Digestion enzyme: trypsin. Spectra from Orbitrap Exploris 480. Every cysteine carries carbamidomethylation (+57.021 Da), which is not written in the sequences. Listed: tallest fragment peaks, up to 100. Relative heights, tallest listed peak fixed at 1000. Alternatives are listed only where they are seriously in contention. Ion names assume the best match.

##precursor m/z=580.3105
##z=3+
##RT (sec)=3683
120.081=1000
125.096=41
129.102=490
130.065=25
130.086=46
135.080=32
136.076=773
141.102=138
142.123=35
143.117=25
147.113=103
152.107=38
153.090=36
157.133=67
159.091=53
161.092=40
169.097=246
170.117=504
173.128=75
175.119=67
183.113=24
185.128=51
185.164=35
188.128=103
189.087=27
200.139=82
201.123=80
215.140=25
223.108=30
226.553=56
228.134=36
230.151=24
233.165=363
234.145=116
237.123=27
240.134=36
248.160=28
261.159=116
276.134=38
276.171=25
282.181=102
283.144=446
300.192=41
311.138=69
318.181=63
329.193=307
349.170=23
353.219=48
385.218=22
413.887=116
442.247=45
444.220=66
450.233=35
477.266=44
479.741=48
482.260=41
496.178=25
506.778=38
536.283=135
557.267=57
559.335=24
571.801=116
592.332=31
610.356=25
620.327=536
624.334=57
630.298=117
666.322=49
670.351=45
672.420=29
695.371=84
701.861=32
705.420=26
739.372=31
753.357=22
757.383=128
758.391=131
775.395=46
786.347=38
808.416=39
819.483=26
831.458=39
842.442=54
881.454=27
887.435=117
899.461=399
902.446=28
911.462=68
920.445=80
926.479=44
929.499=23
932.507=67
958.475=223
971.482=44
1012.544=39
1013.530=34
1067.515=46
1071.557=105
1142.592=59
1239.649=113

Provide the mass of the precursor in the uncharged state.
By the relation M = (m/z − 1.00728) × 3, M is 1737.910 Da.

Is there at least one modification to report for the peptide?
None.

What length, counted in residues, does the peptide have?
The peptide is 15 residues long.

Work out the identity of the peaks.
120.081 is Imm-F, 129.102 is y1-18, 130.086 is y1-17, 136.076 is Imm-Y, 147.113 is y1, 230.151 is y2-18, 248.160 is y2, 282.181 is internal SIV-18, 300.192 is internal SIV, 385.218 is y3, 557.267 is y5, 670.351 is y6, 739.372 is y7-18, 757.383 is y7, 819.483 is b7, 920.445 is y8, 1067.515 is y9

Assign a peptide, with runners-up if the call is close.
* MKSIVIFYSLDGHTK - 0.99

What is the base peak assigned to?
m/z 120.081 corresponds to Imm-F, i.e. the immonium ion of phenylalanine.

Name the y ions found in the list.
y1, y2, y3, y5, y6, y7, y8 and y9.